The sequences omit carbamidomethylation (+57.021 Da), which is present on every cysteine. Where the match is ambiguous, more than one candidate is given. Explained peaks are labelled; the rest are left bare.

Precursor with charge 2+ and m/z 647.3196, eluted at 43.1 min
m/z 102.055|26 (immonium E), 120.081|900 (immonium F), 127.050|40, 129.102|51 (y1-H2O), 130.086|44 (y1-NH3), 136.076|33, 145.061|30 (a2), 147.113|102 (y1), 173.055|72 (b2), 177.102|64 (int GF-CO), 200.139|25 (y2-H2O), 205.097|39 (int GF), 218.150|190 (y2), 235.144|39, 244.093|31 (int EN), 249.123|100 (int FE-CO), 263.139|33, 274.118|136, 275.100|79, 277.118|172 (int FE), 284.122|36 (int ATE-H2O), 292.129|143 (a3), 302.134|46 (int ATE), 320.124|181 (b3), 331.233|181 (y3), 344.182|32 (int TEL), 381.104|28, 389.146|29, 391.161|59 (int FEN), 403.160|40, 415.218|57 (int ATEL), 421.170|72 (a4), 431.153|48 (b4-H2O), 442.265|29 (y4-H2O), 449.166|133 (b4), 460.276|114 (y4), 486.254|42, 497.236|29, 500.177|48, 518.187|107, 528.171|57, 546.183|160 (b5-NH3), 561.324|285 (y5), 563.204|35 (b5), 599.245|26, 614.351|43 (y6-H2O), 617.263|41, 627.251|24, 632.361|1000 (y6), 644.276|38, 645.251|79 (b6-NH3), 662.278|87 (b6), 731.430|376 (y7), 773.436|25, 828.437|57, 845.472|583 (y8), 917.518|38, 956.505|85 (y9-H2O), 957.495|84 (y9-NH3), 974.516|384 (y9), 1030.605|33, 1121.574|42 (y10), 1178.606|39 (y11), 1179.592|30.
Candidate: DGFENVATELAK
Match confidence: almost certain
Could also be: none in contention
Modifications: none
Formula: C56H88N14O21
Mass error: -0.2 ppm
Matched intensity: 86%
Cleavages seen: 11 of 11
Precursor neutral mass: 1292.625 Da
Order taken from the database: none

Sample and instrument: The sample: run type: standard. Fragmentation method: HCD. Sample: chemically synthesised peptides.